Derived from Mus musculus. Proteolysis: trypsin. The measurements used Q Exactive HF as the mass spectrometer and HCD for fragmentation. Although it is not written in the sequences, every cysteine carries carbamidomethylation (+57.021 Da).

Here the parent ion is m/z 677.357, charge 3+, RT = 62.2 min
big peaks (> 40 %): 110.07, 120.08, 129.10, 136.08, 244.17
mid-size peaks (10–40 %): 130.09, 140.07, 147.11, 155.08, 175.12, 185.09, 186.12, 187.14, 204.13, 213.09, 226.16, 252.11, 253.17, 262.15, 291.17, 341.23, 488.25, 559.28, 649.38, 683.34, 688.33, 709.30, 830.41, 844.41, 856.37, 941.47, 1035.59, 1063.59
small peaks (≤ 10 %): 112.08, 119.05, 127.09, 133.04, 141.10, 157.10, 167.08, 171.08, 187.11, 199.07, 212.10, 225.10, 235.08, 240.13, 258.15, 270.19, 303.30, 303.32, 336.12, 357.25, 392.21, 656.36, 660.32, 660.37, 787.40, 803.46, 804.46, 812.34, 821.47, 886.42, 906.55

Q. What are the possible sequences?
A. LRAPPNATLEHFYQTSGK 99%

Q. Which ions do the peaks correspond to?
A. 147.11 (y1); 204.13 (y2); 291.17 (y3); 392.21 (y4); 683.34 (y6); 830.41 (y7); 270.19 (b2); 341.23 (b3); 649.38 (b6); 821.47 (b8); 1063.59 (b10); 129.10 (y1-H2O); 130.09 (y1-NH3); 186.12 (y2-H2O); 187.11 (y2-NH3); 253.17 (b2-NH3); 127.09 (b2-NH3^2); 803.46 (b8-H2O); 1035.59 (a10); 212.10 (int. PN); 110.07 (immonium H); 120.08 (immonium F); 136.08 (immonium Y)

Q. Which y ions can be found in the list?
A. y1, y2, y3, y4, y6 and y7.